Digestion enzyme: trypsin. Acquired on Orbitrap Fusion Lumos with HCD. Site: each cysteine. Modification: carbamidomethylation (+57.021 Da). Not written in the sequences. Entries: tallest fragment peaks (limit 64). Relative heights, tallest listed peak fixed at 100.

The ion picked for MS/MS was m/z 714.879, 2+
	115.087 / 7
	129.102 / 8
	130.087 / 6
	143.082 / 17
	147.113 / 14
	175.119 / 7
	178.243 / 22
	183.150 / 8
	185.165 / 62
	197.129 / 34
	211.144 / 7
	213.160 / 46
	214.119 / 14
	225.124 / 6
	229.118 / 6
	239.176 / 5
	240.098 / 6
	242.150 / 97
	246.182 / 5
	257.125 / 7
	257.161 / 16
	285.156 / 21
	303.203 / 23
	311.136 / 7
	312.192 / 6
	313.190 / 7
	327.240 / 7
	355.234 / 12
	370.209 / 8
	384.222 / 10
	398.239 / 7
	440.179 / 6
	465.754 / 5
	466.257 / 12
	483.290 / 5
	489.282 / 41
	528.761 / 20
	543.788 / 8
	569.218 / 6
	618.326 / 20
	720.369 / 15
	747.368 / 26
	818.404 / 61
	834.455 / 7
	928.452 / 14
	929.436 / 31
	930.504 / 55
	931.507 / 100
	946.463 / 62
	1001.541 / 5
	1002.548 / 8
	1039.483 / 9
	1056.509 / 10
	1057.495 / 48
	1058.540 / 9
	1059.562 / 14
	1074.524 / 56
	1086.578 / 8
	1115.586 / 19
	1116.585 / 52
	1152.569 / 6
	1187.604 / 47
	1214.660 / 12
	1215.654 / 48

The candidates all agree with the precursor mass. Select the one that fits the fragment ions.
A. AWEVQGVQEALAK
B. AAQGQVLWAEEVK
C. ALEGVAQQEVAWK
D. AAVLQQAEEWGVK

Answer D: AAVLQQAEEWGVK. Matched b and y ions: 1 for A, 3 for B, 2 for C and 14 for D.

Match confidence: 0.99
Interpreted peaks: a2 at 115.087, y1-H2O at 129.102, y1-NH3 at 130.087, b2 at 143.082, y1 at 147.113, b3 at 242.150, y2 at 246.182, int. QQ at 257.125, y3 at 303.203, a4 at 327.240, b4 at 355.234, int. LQQ at 370.209, b5 at 483.290, y4 at 489.282, y9-H2O^2 at 528.761, y5 at 618.326, y6 at 747.368, y7 at 818.404, y8-H2O at 928.452, y8-NH3 at 929.436, y8 at 946.463, y9-H2O at 1056.509, y9-NH3 at 1057.495, y9 at 1074.524, y10 at 1187.604
Likely also present: VIVGGAPITPEFAR [z=2] - y1 at 175.119, b2 at 213.160, y6 at 720.369, y8 at 930.504, y9 at 1001.541, y11 at 1115.586, y12 at 1214.660